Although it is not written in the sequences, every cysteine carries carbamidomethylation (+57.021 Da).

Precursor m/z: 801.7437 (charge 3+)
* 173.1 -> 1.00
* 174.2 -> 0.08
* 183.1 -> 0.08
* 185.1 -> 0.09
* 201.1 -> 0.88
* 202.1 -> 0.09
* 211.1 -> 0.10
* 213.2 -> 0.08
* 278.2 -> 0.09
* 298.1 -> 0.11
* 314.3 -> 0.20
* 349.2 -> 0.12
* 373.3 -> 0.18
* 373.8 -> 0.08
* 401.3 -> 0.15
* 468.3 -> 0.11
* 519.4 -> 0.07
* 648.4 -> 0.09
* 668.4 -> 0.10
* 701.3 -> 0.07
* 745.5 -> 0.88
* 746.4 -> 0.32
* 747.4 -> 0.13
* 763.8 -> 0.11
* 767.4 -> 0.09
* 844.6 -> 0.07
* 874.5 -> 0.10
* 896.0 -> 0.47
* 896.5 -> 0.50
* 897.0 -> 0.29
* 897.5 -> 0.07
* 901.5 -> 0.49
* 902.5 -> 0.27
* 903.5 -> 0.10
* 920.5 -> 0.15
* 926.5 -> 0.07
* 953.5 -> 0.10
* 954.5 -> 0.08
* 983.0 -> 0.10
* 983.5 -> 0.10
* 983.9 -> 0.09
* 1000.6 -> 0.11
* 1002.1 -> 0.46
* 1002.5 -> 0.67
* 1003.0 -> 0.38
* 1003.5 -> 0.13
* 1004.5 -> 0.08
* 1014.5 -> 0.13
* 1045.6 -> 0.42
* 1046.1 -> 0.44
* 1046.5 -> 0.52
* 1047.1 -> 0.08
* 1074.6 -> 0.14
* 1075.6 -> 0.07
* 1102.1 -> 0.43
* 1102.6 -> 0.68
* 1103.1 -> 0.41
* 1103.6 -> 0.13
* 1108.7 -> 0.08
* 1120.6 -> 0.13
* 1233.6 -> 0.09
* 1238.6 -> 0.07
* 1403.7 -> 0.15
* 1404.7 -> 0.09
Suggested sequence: TVISPDPNLDLSEVGVPEAVAMK + a sodium ion in place of a proton (+21.982 Da) (site open), probable, 90%
Protein match: Multifunctional fusion protein (rpo1C, A9A460); Location: 327-349; Species: Nitrosopumilus maritimus
Fragment assignments:
* 173.1 = a2
* 183.1 = b2-H2O
* 201.1 = b2
* 278.2 = y2
* 314.3 = b3
* 349.2 = y3
* 373.3 = a4 or y7 2+
* 401.3 = b4
* 519.4 = y5
* 648.4 = y6
* 745.5 = y7
* 746.4 = y7 isotope
* 844.6 = y8
* 896.0 = y17 2+
* 901.5 = y9
* 902.5 = y9 isotope
* 920.5 = b9-NH3
* 953.5 = y18 2+
* 983.5 = y10-NH3
* 1000.6 = y10
* 1002.1 = y19 2+
* 1045.6 = y20 2+
* 1046.5 = a10
* 1074.6 = b10
* 1075.6 = b10 isotope
* 1102.1 = y21 2+
* 1403.7 = b13
* 1404.7 = b13 isotope

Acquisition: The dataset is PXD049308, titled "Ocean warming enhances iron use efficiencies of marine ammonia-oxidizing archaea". Species: Nitrosopumilus maritimus SCM1. Experimental condition: strain: SCM1; material: whole cells; medium: trace metal clean medium with 1 mM ammonia. The digesting enzyme was trypsin. Instrument of acquisition: Orbitrap Fusion. Fragments were measured at unit resolution, so match them within 0.5 m/z.